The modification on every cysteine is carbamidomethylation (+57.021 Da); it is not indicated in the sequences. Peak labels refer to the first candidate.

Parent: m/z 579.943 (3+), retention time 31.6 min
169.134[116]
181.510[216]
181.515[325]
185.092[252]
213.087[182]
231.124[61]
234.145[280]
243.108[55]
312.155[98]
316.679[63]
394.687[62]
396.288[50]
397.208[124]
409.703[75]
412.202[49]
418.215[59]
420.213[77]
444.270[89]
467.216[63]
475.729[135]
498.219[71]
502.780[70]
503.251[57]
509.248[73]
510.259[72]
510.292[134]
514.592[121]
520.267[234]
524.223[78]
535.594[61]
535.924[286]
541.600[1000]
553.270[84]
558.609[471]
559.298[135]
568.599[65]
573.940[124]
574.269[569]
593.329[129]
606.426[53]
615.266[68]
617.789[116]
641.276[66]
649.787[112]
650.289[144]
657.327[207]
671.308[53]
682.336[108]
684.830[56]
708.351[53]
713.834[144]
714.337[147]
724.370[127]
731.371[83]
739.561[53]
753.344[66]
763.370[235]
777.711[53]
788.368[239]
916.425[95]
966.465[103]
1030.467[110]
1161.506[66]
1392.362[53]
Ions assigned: y2 +SK (234.15); y3 +Y (397.21); y4 +L (510.29); y5 +M(+15.99) (657.33); y6 +M (788.37); y6^2 (394.69); y7 +Q (916.43); y8 +N (1030.47); y9 +M (1161.51); y10^2 +H (649.79); y11^2 +K (713.83); y12^2 +V (763.37); y12^3 (509.25); y13^3 +P (541.60); b2 +DP (213.09); b3 +V (312.16); b6 +KHM (708.35); b8^2 +NQ (475.73); b11^2 +MM(+15.99)L (671.31); y5-CH4SO (593.33); y6-CH4SO (724.37); y8-CH4SO (966.47); y10-CH4SO^2 (617.79); y10-NH3^2 (641.28); y12-CH4SO^2 (731.37); b5-H2O (559.30); b8-NH3^2 (467.22); a2 (185.09); p-CH4SO^3 (558.61); p-H2O^3 (573.94); p-NH3^3 (574.27); y10^2 iso1 (650.29); y11^2 iso1 (714.34)
Putative peptide: DPVKHMNQMM(+15.99)LYSK, 95%
Modifications: oxidation on M10 | Monoisotopic mass: 1736.8048 Da | Intensity explained: 67% | Protein: Cilia- and flagella-associated protein 45 (CFAP45, A8I9E8) | Location: 145-158 | Species: Chlamydomonas reinhardtii

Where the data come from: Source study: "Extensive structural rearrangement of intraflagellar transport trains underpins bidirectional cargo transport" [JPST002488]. Sample organism: Chlamydomonas reinhardtii. The sample: strain: CC-4422 (dhc1b-3, mt+); genotype: dhc1b-3 temperature-sensitive dynein-2 heavy chain mutant; material: cilia; treatment: 34 °C for 10 hours, in situ DSSO cross-linking; medium: Tris-acetate-phosphate (TAP); extract: DSSO cross-linked peptides, size exclusion chromatography fraction; fraction: SEC B12. The protease here was trypsin. These spectra were measured on Orbitrap Eclipse.